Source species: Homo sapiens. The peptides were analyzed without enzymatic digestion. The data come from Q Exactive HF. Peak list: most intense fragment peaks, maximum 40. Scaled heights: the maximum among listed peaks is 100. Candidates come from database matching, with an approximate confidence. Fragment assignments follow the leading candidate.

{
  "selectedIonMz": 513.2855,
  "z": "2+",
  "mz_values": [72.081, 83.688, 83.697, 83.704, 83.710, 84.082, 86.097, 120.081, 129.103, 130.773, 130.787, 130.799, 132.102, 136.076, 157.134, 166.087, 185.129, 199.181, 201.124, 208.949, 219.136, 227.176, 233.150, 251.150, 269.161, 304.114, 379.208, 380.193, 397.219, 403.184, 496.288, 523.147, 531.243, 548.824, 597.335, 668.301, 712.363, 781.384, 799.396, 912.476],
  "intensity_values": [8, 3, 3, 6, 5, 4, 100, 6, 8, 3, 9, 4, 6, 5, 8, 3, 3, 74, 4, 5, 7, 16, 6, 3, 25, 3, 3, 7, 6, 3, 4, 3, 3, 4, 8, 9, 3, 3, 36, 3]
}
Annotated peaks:
132.102 y1 +L
269.161 y2 +H
397.219 y3 +Q
496.288 y4 +V
597.335 y5 +T
712.363 y6 +D
799.396 y7 +S
912.476 y8 +L
227.176 b2 +LL
251.150 y2-18
379.208 y3-18
380.193 y3-17
781.384 y7-18
199.181 a2
201.124 LS internal
304.114 SDT internal
403.184 SDTV internal
72.081 imm V
86.097 imm L/I
Possible peptides: {"LLSDTVQHL": 0.99}
Modified residues: none | Theoretical neutral mass: 1024.5553 Da | Error: +1.1 ppm | Matched intensity: 74% | Bond coverage: 8 of 8 | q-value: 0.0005 | Measured neutral mass: 1024.556 Da